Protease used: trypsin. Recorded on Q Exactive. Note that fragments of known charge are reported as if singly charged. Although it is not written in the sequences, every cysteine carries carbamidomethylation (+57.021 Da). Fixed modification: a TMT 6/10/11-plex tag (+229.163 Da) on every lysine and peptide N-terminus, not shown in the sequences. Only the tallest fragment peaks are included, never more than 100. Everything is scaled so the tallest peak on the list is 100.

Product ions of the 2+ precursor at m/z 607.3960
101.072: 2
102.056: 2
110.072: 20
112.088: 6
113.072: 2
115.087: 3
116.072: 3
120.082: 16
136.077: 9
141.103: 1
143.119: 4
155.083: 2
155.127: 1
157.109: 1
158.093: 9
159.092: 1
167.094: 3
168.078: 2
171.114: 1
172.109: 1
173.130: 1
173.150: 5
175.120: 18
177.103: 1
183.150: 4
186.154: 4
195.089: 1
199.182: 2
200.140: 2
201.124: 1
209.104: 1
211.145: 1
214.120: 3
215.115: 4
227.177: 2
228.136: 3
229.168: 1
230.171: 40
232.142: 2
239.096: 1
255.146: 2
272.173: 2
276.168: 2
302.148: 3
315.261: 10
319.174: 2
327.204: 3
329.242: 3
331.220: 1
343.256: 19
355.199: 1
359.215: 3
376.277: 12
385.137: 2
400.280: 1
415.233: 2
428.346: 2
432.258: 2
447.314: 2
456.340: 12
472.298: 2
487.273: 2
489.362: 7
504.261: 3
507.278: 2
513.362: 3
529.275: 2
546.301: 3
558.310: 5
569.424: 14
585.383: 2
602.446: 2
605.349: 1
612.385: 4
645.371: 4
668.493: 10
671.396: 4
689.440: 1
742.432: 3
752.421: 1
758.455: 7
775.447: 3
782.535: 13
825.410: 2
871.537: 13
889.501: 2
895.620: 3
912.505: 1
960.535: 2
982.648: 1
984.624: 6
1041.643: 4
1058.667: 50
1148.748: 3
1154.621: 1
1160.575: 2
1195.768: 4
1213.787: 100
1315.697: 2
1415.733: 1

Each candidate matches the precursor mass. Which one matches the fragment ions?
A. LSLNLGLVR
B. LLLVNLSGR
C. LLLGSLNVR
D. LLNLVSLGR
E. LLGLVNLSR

B: LLLVNLSGR.

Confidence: very high
Explained peaks: 175.120 (y1 +R), 232.142 (y2 +G), 319.174 (y3 +S), 432.258 (y4 +L), 546.301 (y5 +N), 645.371 (y6 +V), 758.455 (y7 +L), 871.537 (y8 +L), 343.256 (b1 +L), 456.340 (b2 +L), 569.424 (b3 +L), 668.493 (b4 +V), 782.535 (b5 +N), 895.620 (b6 +L), 982.648 (b7 +S), 157.109 (y1-H2O), 158.093 (y1-NH3), 215.115 (y2-NH3), 302.148 (y3-NH3), 415.233 (y4-NH3), 529.275 (y5-NH3), 315.261 (a1), 428.346 (a2), 1213.787 (precursor), 327.204 (internal-LVN), 112.088 (immonium R-NH3), 230.171 (tag ion)